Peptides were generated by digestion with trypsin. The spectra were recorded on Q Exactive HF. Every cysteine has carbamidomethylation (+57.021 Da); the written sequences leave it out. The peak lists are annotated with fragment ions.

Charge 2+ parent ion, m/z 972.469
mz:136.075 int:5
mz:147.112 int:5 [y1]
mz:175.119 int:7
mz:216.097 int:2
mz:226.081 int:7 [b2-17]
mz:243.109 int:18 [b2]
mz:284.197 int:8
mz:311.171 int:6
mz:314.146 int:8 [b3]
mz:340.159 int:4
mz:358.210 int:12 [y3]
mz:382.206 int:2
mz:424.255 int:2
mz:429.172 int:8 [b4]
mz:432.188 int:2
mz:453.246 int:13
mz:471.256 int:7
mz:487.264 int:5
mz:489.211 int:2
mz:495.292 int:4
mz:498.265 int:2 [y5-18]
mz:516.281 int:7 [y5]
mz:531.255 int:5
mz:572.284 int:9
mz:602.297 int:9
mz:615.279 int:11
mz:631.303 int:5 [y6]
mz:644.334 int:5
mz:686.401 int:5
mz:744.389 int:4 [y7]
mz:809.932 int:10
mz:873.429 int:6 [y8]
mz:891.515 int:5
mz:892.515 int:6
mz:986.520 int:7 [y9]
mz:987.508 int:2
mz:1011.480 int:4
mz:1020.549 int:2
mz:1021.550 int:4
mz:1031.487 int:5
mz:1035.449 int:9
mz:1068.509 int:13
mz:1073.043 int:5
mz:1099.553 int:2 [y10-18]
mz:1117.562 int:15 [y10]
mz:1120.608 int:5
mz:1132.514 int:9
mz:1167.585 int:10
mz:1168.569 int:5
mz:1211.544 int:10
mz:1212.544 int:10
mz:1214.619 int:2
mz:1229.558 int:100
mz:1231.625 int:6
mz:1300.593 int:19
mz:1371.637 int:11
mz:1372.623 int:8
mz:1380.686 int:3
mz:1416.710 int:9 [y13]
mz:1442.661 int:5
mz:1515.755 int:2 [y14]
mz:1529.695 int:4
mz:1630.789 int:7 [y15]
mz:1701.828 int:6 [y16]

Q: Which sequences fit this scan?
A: NQADVDALMLELDGTPNK (confidence 99%)

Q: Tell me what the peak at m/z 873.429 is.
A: The ion y8 accounts for m/z 873.429: the last 8 residues (ELDGTPNK), charge 1+.

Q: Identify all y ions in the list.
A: y1, y3, y5, y6, y7, y8, y9, y10, y13, y14, y15 and y16.

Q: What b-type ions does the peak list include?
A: b2, b3 and b4.

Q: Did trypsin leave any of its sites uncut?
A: None present.